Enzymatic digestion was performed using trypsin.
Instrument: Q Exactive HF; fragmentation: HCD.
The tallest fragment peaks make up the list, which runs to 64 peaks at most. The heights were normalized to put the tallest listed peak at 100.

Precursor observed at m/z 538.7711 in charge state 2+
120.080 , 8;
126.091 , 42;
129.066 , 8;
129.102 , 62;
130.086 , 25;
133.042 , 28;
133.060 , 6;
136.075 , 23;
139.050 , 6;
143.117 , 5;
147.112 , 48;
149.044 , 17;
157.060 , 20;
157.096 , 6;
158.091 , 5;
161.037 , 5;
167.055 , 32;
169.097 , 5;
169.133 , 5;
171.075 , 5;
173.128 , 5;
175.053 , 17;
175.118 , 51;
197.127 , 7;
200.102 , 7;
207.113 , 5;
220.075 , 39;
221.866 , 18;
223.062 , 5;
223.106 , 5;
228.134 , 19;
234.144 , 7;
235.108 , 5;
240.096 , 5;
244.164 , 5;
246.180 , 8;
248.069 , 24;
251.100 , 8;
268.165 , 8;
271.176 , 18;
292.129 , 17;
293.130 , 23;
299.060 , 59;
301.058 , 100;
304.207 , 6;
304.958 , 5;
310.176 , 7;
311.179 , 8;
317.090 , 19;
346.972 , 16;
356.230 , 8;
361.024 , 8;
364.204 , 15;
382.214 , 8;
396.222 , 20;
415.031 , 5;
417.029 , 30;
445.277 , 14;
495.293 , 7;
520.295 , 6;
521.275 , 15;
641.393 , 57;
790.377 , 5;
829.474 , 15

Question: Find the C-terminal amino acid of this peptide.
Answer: It is lysine (K).

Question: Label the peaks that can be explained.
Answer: y(1) = 147.11, y(2) = 246.18, y(4) = 445.28, y(6) = 641.39, y(8) = 829.47, b(2) = 248.07, y(1)-H2O = 129.10, y(1)-NH3 = 130.09, y(3)-H2O = 356.23, b(3)-H2O = 317.09, a(1) = 133.04, a(2) = 220.08, int. PVA = 268.17, int. PVAQ = 396.22, int. PVAQV = 495.29

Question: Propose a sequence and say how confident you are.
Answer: {"C[+57.0215]SSTPVAQVK": 0.99}

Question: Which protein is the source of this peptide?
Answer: RNA-binding protein 33 (Rbm33, Q9CXK9), residues 777 to 786.

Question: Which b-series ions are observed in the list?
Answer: b2.

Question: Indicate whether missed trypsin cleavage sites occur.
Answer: The peptide contains none.